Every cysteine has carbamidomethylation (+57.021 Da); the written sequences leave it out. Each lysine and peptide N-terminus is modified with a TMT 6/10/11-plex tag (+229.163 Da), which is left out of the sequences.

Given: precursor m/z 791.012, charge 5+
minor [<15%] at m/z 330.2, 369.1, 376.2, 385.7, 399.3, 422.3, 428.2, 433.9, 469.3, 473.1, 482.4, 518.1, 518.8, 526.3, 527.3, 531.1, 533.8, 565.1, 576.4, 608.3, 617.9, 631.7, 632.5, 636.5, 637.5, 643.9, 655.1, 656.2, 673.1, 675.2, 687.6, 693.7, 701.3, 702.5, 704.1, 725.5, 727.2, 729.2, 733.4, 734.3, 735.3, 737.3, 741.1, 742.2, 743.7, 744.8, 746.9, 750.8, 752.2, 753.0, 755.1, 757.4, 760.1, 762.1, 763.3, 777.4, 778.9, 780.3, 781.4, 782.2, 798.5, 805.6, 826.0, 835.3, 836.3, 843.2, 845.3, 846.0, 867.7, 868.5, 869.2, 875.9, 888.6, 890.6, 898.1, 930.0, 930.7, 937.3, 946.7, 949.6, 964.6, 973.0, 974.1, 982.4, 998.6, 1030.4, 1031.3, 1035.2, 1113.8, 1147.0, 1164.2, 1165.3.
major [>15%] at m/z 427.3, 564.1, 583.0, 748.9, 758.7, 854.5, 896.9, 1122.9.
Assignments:
| m/z | ion |
|---|---|
| 687.6 | y16 3+ |
| 748.9 | y18 3+ +PS |
| 896.9 | y20 3+ +SK |
| 964.6 | b6 |
| 583.0 | b8 2+ +AE |
| 632.5 | b9 2+ +V |
| 805.6 | b11-H3PO4 2+ |
| 854.5 | b11 2+ or y12 2+ |
| 1122.9 | b17 2+ or y18 2+ |
Ranking:
1. LPS[+79.9663]VEEAEVSKPSPPASKDEDEDFQAILR: 0.99
Mods: phosphorylation on S3; Chemical formula: C162[13C]12H280N38[15N]3O60P; Share of listed intensity explained: 44%; Source protein: Ladinin-1 (Lad1, P57016); Position in protein: 60-88; Taxon: Mus musculus; Residues the ladder does not order: L1-E6, A7-E8, S10-K11, P12-S13, P14-R29

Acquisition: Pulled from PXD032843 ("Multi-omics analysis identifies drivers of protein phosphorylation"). Sample species: Mus musculus. Conditions of this sample: strain: Collaborative Cross strains (mixed in multiplex); material: liver; treatment: fasted 6 hours; extract: Fe-NTA phosphopeptide enrichment; multiplexed samples: male and female mice of 58 Collaborative Cross strains plus pooled reference. Protease: trypsin. These are CID spectra. Fragment masses are of low resolution, good to about 0.5 m/z.